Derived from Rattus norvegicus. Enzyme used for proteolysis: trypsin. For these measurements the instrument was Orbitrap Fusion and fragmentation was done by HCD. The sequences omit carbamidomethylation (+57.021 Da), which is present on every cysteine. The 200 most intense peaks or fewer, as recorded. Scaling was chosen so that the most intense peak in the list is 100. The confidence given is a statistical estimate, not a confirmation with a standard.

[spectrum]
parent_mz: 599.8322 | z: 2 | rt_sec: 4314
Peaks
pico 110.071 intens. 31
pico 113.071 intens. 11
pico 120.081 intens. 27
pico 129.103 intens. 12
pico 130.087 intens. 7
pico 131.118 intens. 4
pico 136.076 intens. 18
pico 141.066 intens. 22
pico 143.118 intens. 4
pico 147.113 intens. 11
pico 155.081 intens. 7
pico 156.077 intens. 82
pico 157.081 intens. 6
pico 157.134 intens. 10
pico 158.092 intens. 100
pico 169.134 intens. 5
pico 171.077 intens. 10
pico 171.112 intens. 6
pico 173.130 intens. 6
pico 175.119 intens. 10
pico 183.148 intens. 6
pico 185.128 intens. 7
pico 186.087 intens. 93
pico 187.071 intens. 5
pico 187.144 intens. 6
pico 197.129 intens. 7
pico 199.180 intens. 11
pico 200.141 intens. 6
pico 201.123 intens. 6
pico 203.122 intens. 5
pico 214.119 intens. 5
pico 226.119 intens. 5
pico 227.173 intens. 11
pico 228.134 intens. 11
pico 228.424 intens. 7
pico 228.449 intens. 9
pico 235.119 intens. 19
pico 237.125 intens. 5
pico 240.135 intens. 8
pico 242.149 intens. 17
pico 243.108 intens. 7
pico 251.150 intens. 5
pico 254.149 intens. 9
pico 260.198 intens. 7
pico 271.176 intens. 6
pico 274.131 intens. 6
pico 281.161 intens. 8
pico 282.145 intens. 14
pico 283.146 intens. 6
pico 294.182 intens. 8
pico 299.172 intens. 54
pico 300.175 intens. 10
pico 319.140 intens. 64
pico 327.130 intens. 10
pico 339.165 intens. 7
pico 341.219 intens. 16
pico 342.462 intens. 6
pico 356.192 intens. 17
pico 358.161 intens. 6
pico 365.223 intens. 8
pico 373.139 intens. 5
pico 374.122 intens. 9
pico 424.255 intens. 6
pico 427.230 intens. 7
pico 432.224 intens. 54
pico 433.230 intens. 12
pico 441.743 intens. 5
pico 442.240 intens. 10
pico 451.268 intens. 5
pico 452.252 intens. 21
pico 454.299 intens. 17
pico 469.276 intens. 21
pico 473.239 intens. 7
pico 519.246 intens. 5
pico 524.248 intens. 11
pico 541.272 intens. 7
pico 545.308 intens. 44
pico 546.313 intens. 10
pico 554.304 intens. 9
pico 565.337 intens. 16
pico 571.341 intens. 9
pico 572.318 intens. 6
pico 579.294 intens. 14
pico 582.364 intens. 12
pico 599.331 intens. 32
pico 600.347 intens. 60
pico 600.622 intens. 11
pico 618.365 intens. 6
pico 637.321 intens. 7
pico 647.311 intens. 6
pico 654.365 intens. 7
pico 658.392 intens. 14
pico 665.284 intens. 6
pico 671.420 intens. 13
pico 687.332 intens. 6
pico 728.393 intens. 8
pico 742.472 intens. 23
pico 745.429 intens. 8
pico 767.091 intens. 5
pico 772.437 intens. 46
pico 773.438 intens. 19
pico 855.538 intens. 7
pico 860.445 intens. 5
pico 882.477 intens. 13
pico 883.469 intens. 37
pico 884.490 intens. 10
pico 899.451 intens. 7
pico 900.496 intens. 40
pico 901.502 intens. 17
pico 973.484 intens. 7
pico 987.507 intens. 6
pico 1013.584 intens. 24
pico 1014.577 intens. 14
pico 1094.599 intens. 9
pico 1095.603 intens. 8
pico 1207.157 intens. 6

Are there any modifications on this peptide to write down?
No, nothing to report.

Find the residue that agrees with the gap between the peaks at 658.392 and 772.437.
The observed gap, 114.045, agrees with the residue mass of asparagine (N), 114.043.

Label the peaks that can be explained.
ion	m/z
immonium H	110.071
immonium Y	136.076
y_1+	156.077
y_1+ M+1	157.081
int AL-CO	157.134
a_2+	158.092
int AL	185.128
b_2+	186.087
int II-CO	199.180
int NI-CO	200.141
int II	227.173
int NI	228.134
int LQ	242.149
int QN	243.108
a_3+	271.176
b_3-H2O+	281.161
b_3-NH3+	282.145
b_3-NH3+ M+1	283.146
b_3+	299.172
b_3+ M+1	300.175
y_2+	319.140
int NII	341.219
int LQN	356.192
b_4+	427.230
y_3+	432.224
y_3+ M+1	433.230
y_7-NH3++	442.240
int NIIL	454.299
int LQNI	469.276
b_5-NH3+	524.248
b_5+	541.272
y_4+	545.308
y_4+ M+1	546.313
y_5+	658.392
y_6+	772.437
y_6+ M+1	773.438
y_7-NH3+	883.469
y_7+	900.496
y_7+ M+1	901.502
y_8+	1013.584

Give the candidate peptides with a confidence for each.
NALQNIILYH
Estimated confidence: 0.99

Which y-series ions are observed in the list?
y1, y2, y3, y4, y5, y6, y7 and y8.